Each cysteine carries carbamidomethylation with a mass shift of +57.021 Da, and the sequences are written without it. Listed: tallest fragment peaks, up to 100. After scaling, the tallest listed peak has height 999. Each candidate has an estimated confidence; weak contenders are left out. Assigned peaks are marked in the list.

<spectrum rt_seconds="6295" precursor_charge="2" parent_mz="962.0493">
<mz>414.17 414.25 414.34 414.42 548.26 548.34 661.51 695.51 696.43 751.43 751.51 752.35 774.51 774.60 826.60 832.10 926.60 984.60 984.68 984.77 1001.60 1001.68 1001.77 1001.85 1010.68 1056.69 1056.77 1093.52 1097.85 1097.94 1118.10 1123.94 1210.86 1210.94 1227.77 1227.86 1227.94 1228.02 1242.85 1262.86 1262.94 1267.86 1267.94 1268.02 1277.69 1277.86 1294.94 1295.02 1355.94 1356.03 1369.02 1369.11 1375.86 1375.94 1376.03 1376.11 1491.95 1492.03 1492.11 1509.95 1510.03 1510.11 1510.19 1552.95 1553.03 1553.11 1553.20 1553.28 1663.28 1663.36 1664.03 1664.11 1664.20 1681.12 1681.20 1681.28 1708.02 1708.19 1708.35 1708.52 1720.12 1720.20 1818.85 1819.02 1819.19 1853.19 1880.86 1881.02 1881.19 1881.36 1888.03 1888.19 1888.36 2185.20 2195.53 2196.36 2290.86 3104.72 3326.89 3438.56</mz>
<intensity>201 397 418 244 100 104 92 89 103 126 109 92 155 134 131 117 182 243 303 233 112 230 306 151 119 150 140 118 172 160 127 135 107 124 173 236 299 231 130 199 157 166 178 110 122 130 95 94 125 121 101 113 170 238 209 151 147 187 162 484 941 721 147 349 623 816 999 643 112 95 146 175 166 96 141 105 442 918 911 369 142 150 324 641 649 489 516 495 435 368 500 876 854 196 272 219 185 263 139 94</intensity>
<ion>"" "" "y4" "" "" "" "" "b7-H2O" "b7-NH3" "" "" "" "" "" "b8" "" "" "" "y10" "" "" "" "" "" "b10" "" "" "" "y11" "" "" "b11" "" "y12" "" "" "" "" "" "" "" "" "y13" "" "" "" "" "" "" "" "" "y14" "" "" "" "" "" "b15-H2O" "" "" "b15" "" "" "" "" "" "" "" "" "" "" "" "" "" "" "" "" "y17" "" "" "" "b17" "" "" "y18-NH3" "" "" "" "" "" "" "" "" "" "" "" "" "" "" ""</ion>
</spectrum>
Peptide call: SQPLETGILAIDSAIPIGK, probability 80% / none of these, probability 20%
Observed mass: 1922.084 Da

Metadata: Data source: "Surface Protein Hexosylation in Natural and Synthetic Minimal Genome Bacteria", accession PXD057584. The study covers Mycoplasmoides genitalium G37 and Mycoplasma mycoides subsp. capri str. GM12. Digestion of the proteins employed trypsin. Spectra from LTQ Orbitrap Velos Pro. Fragment masses are of low resolution, good to about 0.5 m/z.